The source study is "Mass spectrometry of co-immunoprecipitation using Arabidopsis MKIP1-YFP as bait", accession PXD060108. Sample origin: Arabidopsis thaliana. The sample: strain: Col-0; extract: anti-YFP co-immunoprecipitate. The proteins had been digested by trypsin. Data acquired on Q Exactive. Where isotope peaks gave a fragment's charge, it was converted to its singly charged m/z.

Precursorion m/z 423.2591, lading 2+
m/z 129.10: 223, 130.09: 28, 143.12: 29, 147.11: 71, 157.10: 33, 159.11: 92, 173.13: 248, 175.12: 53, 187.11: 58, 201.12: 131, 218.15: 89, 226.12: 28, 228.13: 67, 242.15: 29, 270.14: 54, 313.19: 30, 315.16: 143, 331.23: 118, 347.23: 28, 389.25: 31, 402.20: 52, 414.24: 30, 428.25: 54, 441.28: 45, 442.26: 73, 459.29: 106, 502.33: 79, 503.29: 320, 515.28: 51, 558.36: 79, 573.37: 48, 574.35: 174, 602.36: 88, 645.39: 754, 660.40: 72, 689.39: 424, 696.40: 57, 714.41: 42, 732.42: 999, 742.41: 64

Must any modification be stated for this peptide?
No.

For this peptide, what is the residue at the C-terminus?
The residue is lysine (K).

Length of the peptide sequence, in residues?
The peptide has 8 residues.

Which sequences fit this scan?
LSSVQLAK
Conf.: almost certain

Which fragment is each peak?
m/z 147.11: y1
m/z 218.15: y2
m/z 331.23: y3
m/z 459.29: y4
m/z 558.36: y5
m/z 645.39: y6
m/z 732.42: y7
m/z 201.12: b2
m/z 515.28: b5
m/z 129.10: y1-H2O
m/z 130.09: y1-NH3
m/z 441.28: y4-H2O
m/z 442.26: y4-NH3
m/z 714.41: y7-H2O
m/z 270.14: b3-H2O
m/z 173.13: a2
m/z 159.11: int. SV-CO
m/z 187.11: int. SV
m/z 228.13: int. VQ
m/z 242.15: int. QL
m/z 313.19: int. QLA
m/z 315.16: int. SVQ
m/z 402.20: int. SSVQ
m/z 428.25: int. SVQL

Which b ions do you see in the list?
b2 and b5.

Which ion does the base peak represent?
The ion observed at m/z 732.42 is y7. It represents the last 7 residues (SSVQLAK), charge 1+.

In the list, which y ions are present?
y1, y2, y3, y4, y5, y6 and y7.

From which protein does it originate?
Protein CHUP1, chloroplastic (CHUP1, Q9LI74), residues 917 to 924; number of other genes with the same peptide: 3.